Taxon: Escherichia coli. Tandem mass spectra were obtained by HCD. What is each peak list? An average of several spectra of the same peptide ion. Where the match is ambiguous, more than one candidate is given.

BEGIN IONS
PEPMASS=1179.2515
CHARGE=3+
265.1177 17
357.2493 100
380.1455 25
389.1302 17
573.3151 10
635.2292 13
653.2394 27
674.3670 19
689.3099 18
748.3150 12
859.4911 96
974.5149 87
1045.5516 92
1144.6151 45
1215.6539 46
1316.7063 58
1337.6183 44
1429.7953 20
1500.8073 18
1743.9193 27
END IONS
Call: TYDSADLNGGNLQTGLTAGGEALTAVAN[+0.9840]GKTTDPLK [0.90]
Molecular formula: C149H243N41O58 | Intensity explained: 92% | Cleavages seen: 15 of 35 | Source protein: Flagellin (fliC, P04949) | Taxon: Escherichia coli | Order not shown by the fragments: T1-Y2, S4-D6, L7-A18, G19-E21, G29-K30, T32-D33, P34-K36
Ion assignments: y3 357.2493, y5 573.3151, y6 674.3670, y8 859.4911, y9 974.5149, y10 1045.5516, y11 1144.6151, y12 1215.6539, y13 1316.7063, y14 1429.7953, y15 1500.8073, y18 1743.9193, b2 265.1177, b3 380.1455, b6 653.2394, b6-H2O 635.2292, b7-H2O 748.3150, int. DSAD 389.1302